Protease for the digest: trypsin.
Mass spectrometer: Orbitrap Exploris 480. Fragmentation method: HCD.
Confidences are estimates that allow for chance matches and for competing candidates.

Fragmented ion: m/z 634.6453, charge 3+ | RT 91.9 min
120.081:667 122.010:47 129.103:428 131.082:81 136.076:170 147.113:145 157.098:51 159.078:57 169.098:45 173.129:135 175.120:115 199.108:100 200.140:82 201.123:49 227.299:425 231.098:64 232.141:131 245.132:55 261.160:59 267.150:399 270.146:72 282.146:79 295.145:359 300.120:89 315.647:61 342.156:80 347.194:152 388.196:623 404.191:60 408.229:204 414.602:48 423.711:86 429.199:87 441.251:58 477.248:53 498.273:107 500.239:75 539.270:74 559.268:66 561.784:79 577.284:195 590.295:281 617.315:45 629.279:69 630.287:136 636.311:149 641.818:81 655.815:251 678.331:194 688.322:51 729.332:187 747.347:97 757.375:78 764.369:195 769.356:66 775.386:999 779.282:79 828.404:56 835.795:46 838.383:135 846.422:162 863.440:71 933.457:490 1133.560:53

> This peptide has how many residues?
Length: 17 residues.

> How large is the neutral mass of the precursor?
1900.914 Da, which is the difference m/z − 1.00728 multiplied by 3.

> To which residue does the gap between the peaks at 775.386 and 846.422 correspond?
Here the gap is 71.036, a match for alanine (A) with its residue mass of 71.037.

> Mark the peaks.
y1 = 147.113, y3 = 347.194, y5 = 577.284, y6 = 678.331, y7 = 775.386, y7²⁺ = 388.196, y8 = 846.422, y8²⁺ = 423.711, y9 = 933.457, b2 = 295.145, b3 = 408.229, b4 = 539.270, b6 = 769.356, y1-H2O = 129.103, y5-H2O = 559.268, y7-H2O = 757.375, y8-H2O = 828.404, b7-H2O = 838.383, a2 = 267.150, SA-CO internal = 131.082, SA internal = 159.078, AP internal = 169.098, SI-CO internal = 173.129, PT internal = 199.108, SI internal = 201.123, TE internal = 231.098, LM internal = 245.132, FL internal = 261.160, APT internal = 270.146, PTTE internal = 429.199, PTTEA internal = 500.239, PTTEAE internal = 629.279, immonium F = 120.081

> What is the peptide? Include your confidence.
FFLMTESISAPTTEAEK [99%]